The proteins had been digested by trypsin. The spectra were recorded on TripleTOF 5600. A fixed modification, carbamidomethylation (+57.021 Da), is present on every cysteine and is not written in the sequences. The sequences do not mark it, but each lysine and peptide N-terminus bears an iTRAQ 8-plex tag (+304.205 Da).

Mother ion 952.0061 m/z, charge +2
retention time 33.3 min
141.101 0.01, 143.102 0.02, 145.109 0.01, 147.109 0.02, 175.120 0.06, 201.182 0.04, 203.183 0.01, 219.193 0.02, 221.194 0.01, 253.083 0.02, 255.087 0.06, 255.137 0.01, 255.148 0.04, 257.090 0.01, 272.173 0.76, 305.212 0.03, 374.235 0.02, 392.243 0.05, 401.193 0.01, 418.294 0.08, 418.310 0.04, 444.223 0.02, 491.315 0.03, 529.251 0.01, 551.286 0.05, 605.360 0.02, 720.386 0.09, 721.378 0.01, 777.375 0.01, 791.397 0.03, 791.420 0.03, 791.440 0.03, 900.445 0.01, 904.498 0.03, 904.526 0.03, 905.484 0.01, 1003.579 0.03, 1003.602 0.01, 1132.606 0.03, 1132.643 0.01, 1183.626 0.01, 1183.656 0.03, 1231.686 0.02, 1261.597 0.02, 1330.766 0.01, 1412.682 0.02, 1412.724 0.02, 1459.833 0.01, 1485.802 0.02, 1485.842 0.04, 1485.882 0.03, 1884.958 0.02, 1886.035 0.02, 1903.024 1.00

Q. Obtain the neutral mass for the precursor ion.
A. 1901.998 Da = 2 × (m/z − 1.00728).

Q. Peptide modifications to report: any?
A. No reportable modification.

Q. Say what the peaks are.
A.
175.120	y1
255.148	y2-NH3
272.173	y2
305.212	cleaved tag
392.243	b1
444.223	y4
491.315	b2
605.360	b3
720.386	b4
791.420	b5
900.445	y8
904.498	b6
1003.579	b7
1132.606	b8
1183.626	y11
1231.686	b9
1330.766	b10
1412.682	y13
1903.024	parent

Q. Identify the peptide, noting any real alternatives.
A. SVNDAIVEVVEGDPR
Confidence: 0.99

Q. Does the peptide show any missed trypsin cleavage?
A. No.